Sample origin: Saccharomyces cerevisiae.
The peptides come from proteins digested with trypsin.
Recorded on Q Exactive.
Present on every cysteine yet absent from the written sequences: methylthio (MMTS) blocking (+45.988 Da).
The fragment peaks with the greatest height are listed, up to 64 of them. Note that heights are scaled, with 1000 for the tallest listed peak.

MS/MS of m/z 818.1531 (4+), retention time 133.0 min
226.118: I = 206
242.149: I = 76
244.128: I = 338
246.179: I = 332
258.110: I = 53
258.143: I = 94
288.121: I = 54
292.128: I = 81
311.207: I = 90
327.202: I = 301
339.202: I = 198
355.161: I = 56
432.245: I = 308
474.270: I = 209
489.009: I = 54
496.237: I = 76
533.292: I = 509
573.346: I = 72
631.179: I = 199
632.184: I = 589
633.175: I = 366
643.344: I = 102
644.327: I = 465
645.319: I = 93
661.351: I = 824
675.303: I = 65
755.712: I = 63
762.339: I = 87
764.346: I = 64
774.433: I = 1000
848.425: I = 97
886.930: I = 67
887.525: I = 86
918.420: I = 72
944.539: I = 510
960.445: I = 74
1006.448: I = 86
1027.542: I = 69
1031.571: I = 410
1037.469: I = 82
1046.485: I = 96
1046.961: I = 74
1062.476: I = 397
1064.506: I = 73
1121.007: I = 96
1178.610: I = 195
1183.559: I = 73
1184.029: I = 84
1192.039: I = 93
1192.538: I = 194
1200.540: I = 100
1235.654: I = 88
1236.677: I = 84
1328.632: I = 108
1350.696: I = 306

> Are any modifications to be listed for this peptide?
Yes - oxidation on M17 and deamidation on N18.

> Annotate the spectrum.
246.179,y2 +VK
432.245,y4 +GE
533.292,y5 +T
661.351,y6 +Q
774.433,y7 +I
887.525,y8 +L
944.539,y9 +G
1031.571,y10 +S
1235.654,y12 +GF
1350.696,y13 +N(deam)
244.128,b3 +AAT
1006.448,b9
1200.540,b11 +GH
1328.632,b12 +K
886.930,b16(2+)
960.445,b17(2+) +M(ox)
1046.485,b19(2+) +N(deam)G
1192.039,b22(2+) +FSG
258.143,y5-H2O(2+)
643.344,y6-H2O
644.327,y6-NH3
226.118,b3-H2O
339.202,b4-H2O
764.346,b7-H2O
1037.469,b19-H2O(2+)
242.149,internal IQ
288.121,internal TGE
292.128,internal GFS
1192.538,b22(2+) iso1

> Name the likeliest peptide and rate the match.
1. AATLYCLSHGHKPYAIM(ox)N(deam)GFSGLIQTGEVK (very likely, 85%)
2. AATLYCLSHGHKPYAIM(ox)NGFSGLIQTGEVK with an M+1 precursor (long shot, 10%)
Either deamidation, or the instrument picked a heavier isotope.

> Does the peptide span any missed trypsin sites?
None present.

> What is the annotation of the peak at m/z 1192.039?
The ion at m/z 1192.039 is b22(2+), corresponding to the first 22 residues (AATLYCLSHGHKPYAIMNGFSG), charge 2+.

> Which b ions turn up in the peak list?
b3, b9, b11, b12, b16, b17, b19 and b22.

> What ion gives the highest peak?
m/z 774.433 is labelled y7, which refers to the last 7 residues (IQTGEVK), charge 1+.